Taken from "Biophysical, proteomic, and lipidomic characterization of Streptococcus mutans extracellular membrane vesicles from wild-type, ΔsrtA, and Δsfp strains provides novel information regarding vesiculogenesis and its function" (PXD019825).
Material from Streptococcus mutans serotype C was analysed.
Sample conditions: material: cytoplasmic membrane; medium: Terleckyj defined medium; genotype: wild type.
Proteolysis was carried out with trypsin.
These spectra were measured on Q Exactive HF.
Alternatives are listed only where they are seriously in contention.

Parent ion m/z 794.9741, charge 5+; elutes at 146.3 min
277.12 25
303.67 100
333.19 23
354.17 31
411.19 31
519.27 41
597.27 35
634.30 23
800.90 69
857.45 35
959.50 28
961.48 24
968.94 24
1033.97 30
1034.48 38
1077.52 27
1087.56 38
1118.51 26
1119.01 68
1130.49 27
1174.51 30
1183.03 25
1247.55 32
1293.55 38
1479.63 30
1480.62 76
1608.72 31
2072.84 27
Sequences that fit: {"EELGWKPQFTNFEEGLEDTIKWYTEHEDWWK": "high, 90%"}
Modified residues: none
Calculated monoisotopic mass: 3969.8162 Da
Error: +4.5 ppm
Backbone bonds with an ion: 10 of 30
Protein: dTDP-glucose 4,6-dehydratase (rmlB, P95780)
Organism: Streptococcus mutans
Neutral mass: 3969.834 Da
Fragment assignments:
int(FE)	277.12
y2	333.19
b3-18	354.17
b4-18	411.19
y3	519.27
b5-18	597.27
y4	634.30
y14(2+)	968.94
y17(2+)	1118.51
y17(2+) isotope	1119.01
y8	1130.49
y18-17(2+)	1174.51
y18(2+)	1183.03
y19(2+)	1247.55
y9	1293.55
y10	1479.63